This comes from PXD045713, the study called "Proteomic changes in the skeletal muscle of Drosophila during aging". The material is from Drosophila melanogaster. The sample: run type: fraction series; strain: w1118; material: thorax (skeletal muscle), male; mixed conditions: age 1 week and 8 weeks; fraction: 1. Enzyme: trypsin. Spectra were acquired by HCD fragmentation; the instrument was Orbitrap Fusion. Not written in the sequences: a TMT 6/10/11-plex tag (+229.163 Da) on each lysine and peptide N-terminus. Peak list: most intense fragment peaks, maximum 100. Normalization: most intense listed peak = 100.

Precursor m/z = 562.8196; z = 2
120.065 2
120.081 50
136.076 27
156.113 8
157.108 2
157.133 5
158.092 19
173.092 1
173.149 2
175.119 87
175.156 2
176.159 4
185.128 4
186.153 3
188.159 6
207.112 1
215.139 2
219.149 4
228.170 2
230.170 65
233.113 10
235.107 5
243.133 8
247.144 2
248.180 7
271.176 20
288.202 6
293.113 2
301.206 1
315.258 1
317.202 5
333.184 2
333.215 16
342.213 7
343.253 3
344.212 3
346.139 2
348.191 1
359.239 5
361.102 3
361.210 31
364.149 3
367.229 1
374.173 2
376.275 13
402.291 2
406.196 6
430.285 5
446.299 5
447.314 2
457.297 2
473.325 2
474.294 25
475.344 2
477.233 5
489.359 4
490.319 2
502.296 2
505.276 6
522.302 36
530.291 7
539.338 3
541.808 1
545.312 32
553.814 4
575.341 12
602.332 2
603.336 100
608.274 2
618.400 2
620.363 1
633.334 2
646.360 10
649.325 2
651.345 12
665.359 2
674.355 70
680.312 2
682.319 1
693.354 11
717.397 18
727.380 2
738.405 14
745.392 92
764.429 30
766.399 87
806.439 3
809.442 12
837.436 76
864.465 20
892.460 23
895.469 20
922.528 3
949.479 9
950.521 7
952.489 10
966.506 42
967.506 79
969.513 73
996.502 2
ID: MLEYALR
Probability: 99%
Could also be: n/a
Mods: only the fixed ones
Calculated monoisotopic mass: 1123.6263 Da
Precursor mass error: -1.4 ppm
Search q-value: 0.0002
From protein: Connector of kinase to AP-1, isoform E (Cka, D3DML3)
Residues: 154-160
Species: Drosophila melanogaster
Neutral mass: 1123.625 Da
Ion assignments: 175.119 [y1], 288.202 [y2], 359.239 [y3], 522.302 [y4], 651.345 [y5], 764.429 [y6], 361.210 [b1], 474.294 [b2], 603.336 [b3], 766.399 [b4], 837.436 [b5], 950.521 [b6], 157.108 [y1-H2O], 158.092 [y1-NH3], 271.176 [y2-NH3], 342.213 [y3-NH3], 505.276 [y4-NH3], 633.334 [y5-H2O], 333.215 [a1], 446.299 [a2], 575.341 [a3], 738.405 [a4], 809.442 [a5], 922.528 [a6], 553.814 [precursor-H2O++], 157.133 [int. AL-CO], 185.128 [int. AL], 207.112 [int. YA-CO], 215.139 [int. LE-CO], 235.107 [int. YA], 243.133 [int. LE], 293.113 [int. EY], 346.139 [int. EYA-H2O], 348.191 [int. YAL], 364.149 [int. EYA], 406.196 [int. LEY], 477.233 [int. LEYA], 136.076 [immonium Y], 230.170 [whole tag]